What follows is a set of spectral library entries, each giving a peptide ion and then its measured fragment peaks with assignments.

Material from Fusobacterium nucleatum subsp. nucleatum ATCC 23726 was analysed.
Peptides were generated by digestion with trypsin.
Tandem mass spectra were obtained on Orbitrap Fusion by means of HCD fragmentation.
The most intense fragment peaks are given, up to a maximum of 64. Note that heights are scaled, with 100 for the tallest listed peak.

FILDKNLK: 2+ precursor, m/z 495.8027
233.166  100 = a2
120.081  83 = imm F
730.446  66 = y6
129.103  39 = y1-H2O
617.361  26 = b5
502.336  25 = y4
147.113  23 = y1
471.257  21 = b4-H2O
374.241  19 = b3
128.107  19
136.076  19
261.160  19 = b2
130.086  15 = y1-NH3
584.338  14
173.437  13
110.071  11
357.215  10 = y3-NH3
465.200  9
732.427  9
255.114  8
199.181  8
262.157  8
260.199  8 = y2
226.119  8
843.523  7 = y7
465.689  7
175.119  7
454.230  7
713.413  6 = y6-NH3
478.224  6
472.254  6
258.145  6
244.131  6 = internal-DK
365.727  6 = y6(2+)
670.357  6
712.431  5 = y6-H2O
228.134  5 = internal-NL
159.092  5
356.230  5 = b3-H2O
358.172  5 = internal-DKN
422.267  5 = y7(2+)
453.248  5
528.254  5
291.173  5
556.343  5
567.309  5
339.205  5
476.277  5
276.160  4
600.321  4
485.312  4 = y4-NH3
197.128  4
391.195  4
215.140  4
227.116  4
183.114  4
599.320  4
833.419  4
671.345  4
102.055  4
201.123  4
456.243  3
200.141  3 = internal-NL-CO
501.238  3
Posterior probability: 99%

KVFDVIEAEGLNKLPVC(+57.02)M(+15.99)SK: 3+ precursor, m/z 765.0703
737.335  100 = y6
673.336  64 = y6-CH4SO
173.435  41
362.173  33 = internal-VFD
850.420  26 = y7
477.214  24 = y4-CH4SO
183.149  22
786.420  19 = y7-CH4SO
226.119  19
1088.561  19 = b10
243.143  17 = internal-NK
541.216  16 = y4
902.494  13 = b8
702.417  12 = b6
831.461  12 = b7
589.336  12 = b5
755.857  11
234.145  11 = y2
1028.561  11 = y9-CH4SO
1201.643  11 = b11
1092.555  11 = y9
787.411  11
490.264  10 = b4
1033.527  10 = y18(2+)
719.332  10 = y6-H2O
1001.520  9 = y18-CH4SO(2+)
1262.665  9 = y11
903.482  9
1111.661  9
1315.696  8 = b12
1329.695  8
853.438  8
855.446  8
211.144  8 = b2-NH3
852.950  8 = y15(2+)
1031.545  8 = b9
796.397  7 = y14(2+)
1330.727  7
960.506  7 = y8-H2O
299.124  7
755.369  7
263.104  7 = internal-FD
210.163  7 = b2-H2O
231.149  7
1051.556  7
381.182  7 = y3
1199.646  7
1591.826  7
744.406  7
746.438  7
1198.608  7
914.492  7
175.118  7
890.464  7
473.241  7 = b4-NH3
770.453  7
475.258  7 = internal-FDVI
759.400  7 = parent-NH3(3+)
228.170  6 = b2
561.338  6 = a5
369.167  6 = y6(2+)
1316.720  6
375.239  6 = b3
732.373  6
Posterior probability: 99%

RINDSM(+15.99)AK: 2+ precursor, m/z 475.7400
443.742  100 = parent-CH4SO(2+)
129.102  54 = y1-H2O
499.267  50 = b4
173.440  47
147.113  44 = y1
130.086  27 = y1-NH3
740.382  24
669.330  24
218.150  23 = y2
586.297  21 = b5
712.375  19
435.231  19
388.216  17
458.255  17
195.087  16
776.367  15 = y7-H2O
757.398  14
568.281  13 = b5-H2O
500.264  13
641.338  12
758.388  12
457.282  11
733.344  10 = b6
482.239  10 = b4-NH3
434.740  10
642.327  10
452.223  9 = y4
284.649  9 = b5-H2O(2+)
670.325  9
175.119  8
260.195  8
402.177  7
467.226  7 = parent-NH3(2+)
279.652  7
569.271  6 = b5-NH3
157.133  6
258.146  6
200.137  6
225.389  5
136.076  4
Posterior probability: 98%

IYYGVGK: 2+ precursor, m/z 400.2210
136.076  100 = imm Y
204.134  65 = y2
249.160  32 = a2
360.225  32 = y4
129.102  25 = y1-H2O
384.156  24 = internal-YYG
523.287  23 = y5
299.139  19 = internal-YY-CO
303.203  16 = y3
221.092  16 = internal-YG
186.124  15 = y2-H2O
327.135  14 = internal-YY
147.113  12 = y1
686.346  8 = y6
130.086  8 = y1-NH3
325.188  5
455.229  4
87.100  4
120.081  4
320.161  4 = internal-YGV
277.155  3 = b2
187.109  3 = y2-NH3
157.098  3 = internal-GV
505.275  3
173.455  3
377.184  3 = internal-YGVG
193.097  2 = internal-YG-CO
258.144  2
349.187  2
275.140  2
214.119  2 = internal-GVG
136.097  2
175.118  2
169.097  2
141.102  2
302.149  2
101.107  2 = imm K
375.215  2
110.071  1
245.094  1
234.126  1
276.155  1
204.168  1
321.122  1
136.113  1
149.469  1
149.443  1
292.164  1
119.049  1
217.097  1
285.192  1 = y3-H2O
Posterior probability: 99%

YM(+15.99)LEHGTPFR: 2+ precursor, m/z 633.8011
714.370  100 = y6
577.311  87 = y5
230.081  73
956.496  69 = y8
601.802  61 = parent-CH4SO(2+)
311.107  54 = b2
843.413  53 = y7
136.075  45 = imm Y
520.276  42
357.689  42 = y6(2+)
419.241  35 = y3
247.108  29 = b2-CH4SO
175.119  23 = y1
219.113  20
478.753  17 = y8(2+)
173.447  15
402.215  15 = y3-NH3
424.192  14 = b3
552.272  13 = y9(2+)
360.194  13 = b3-CH4SO
593.296  10
592.798  10
626.294  9 = b5-CH4SO
422.212  9 = y7(2+)
825.400  9 = y7-H2O
598.298  8
413.205  8 = y7-H2O(2+)
507.262  8
1039.528  7 = y9-CH4SO
461.241  7
489.236  7 = b4-CH4SO
553.253  6
425.188  6
559.302  6 = y5-H2O
348.681  6 = y6-H2O(2+)
697.347  5 = y6-NH3
579.311  5
267.109  5 = internal-EH
261.128  5 = internal-M(+15.99)L
390.170  5 = internal-M(+15.99)LE
380.189  5
912.451  5
627.307  5
294.082  5
511.265  5
784.370  4 = b7-CH4SO
538.265  4
195.087  4 = internal-HG
625.296  4
848.361  4 = b7
243.135  4 = internal-LE
221.102  4
662.304  4
233.132  4 = internal-M(+15.99)L-CO
670.344  4
503.262  4 = y4-NH3
296.134  4 = internal-HGT
533.279  4
683.319  4 = b6-CH4SO
696.348  4
560.291  3
939.478  3 = y8-NH3
197.129  3
248.108  3
Posterior probability: 99%

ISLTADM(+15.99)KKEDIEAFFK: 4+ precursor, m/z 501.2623
731.409  100
243.135  82
173.129  73 = a2
531.291  41
630.359  36
201.124  26 = b2
294.182  22 = y2
845.422  18 = y14(2+) iso1
812.919  15 = y14-CH4SO(2+)
844.918  15 = y14(2+)
271.130  15
354.167  13
173.435  13
512.289  12 = y4
225.124  12
418.207  11
998.489  10 = y8
762.399  9 = y13-CH4SO(2+)
304.162  9
441.252  8 = y3
332.113  8
794.896  8 = y13(2+) iso1
215.140  8
1126.576  8 = y9
794.394  7 = y13(2+)
459.259  7
183.113  7 = b2-H2O
641.337  7 = y5
536.303  7
754.418  7 = y6
372.178  6
458.253  6
175.120  6
869.448  6 = y7
173.094  6
187.144  6
288.120  6 = internal-TAD
701.360  5 = y11(2+)
330.115  5
253.119  5
759.380  5
197.129  5
650.391  5
645.372  5
758.870  5 = y12(2+)
687.387  4
726.869  4
407.258  4
669.358  4 = y11-CH4SO(2+)
401.186  4
302.174  4 = internal-SLT
538.313  4
419.203  4
741.391  4
453.234  4
514.265  4
367.215  3
714.384  3
563.615  3 = y14(3+)
623.320  3 = y5-H2O
701.875  3
803.912  3
814.411  3
296.193  3
Posterior probability: 99%